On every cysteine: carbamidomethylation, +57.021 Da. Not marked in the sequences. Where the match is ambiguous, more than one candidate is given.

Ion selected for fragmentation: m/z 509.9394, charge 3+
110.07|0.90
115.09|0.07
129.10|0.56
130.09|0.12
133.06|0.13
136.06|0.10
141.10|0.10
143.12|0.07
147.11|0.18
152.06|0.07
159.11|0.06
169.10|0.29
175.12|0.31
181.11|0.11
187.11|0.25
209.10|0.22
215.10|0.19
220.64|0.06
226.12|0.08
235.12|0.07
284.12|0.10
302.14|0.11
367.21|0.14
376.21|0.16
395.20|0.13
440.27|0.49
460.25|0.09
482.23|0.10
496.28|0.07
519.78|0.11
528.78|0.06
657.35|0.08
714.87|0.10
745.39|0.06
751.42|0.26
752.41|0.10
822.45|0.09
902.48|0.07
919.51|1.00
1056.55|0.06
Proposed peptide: VDSVAHPAPVDHKR
ID confidence: secure, 99%
Modifications: none; Elemental formula: C66H106N22O20; Matched intensity: 76%; Cleavages seen: 9 of 13; Taxon: Neurospora crassa
Ions assigned: 175.12 -> y1, 440.27 -> y3, 220.64 -> y3 2+, 751.42 -> y6, 376.21 -> y6 2+, 822.45 -> y7, 919.51 -> y8, 460.25 -> y8 2+, 1056.55 -> y9, 528.78 -> y9 2+, 657.35 -> y12 2+, 714.87 -> y13 2+, 215.10 -> b2, 302.14 -> b3, 367.21 -> y6-H2O 2+, 902.48 -> y8-NH3, 519.78 -> y9-H2O 2+, 284.12 -> b3-H2O, 187.11 -> a2, 141.10 -> int(PA-CO), 169.10 -> int(PA), 181.11 -> int(AH-CO), 209.10 -> int(AH), 235.12 -> int(HP), 395.20 -> int(SVAH), 110.07 -> imm(H)

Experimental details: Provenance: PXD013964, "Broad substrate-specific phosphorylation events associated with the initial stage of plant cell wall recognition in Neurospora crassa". This one is from Neurospora crassa. Conditions of this sample: strain: FGSC 2489; genotype: wild type; medium: Vogel's salts, pre-grown on 2% sucrose; treatment: glucomannodextrins; dose: 2 mM; time: 2 minute. The proteins had been digested by trypsin. The instrument used was Q Exactive.